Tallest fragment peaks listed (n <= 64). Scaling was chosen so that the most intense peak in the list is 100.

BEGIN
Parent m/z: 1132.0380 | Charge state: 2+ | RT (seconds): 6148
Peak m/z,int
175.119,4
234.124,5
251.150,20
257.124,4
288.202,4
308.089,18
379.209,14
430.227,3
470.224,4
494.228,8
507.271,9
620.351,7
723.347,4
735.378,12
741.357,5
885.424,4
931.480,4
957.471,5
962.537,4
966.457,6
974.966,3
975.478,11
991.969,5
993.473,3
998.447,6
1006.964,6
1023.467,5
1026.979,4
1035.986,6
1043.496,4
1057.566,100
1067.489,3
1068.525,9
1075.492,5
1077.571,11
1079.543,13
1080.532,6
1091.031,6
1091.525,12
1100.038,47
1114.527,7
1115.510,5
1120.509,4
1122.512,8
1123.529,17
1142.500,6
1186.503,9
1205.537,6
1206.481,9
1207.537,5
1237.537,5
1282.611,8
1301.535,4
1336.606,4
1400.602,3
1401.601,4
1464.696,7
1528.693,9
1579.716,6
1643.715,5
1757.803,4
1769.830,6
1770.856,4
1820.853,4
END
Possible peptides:
1. LHQQIDKVDEERYDM[Oxidation]EAK (0.99)
Elemental formula: C95H151N27O35S
Source protein: Troponin I type 2a (Skeletal, fast), tandem duplicate 4 isoform X1 (tnni2a.4, A0A8M2BA47)
Residues: 66-83
Species: Danio rerio
Precursor neutral mass: 2262.061 Da
Fragment ions:
- precursor-CH4SO++, 1100.038
- b2, 251.150
- precursor-NH3++, 1123.529
- b3, 379.209
- b6, 735.378
- b9, 1077.571
- y9, 1186.503
- y12, 1528.693
- b4, 507.271
- y9-CH4SO, 1122.512
- y4, 494.228
- y12-CH4SO, 1464.696
- b5, 620.351
- y16-NH3++, 998.447
- y13-CH4SO, 1579.716
- b14, 1769.830
- y16++, 1006.964
- y17++, 1075.492
- y13, 1643.715
- b16++, 1023.467
- y10-CH4SO, 1237.537
- y17-CH4SO++, 1043.496
- b8, 962.537
- y10, 1301.535
- y11 M+1, 1401.601
- y11-CH4SO, 1336.606
- b14++, 885.424
- y11, 1400.602
- y4-CH4SO, 430.227
- y16-CH4SO++, 974.966

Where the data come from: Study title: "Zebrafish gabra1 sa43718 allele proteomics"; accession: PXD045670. The sample was taken from Danio rerio. The sample: material: whole brain homogenate. The proteins underwent trypsin digestion. The measurements were made on Q Exactive.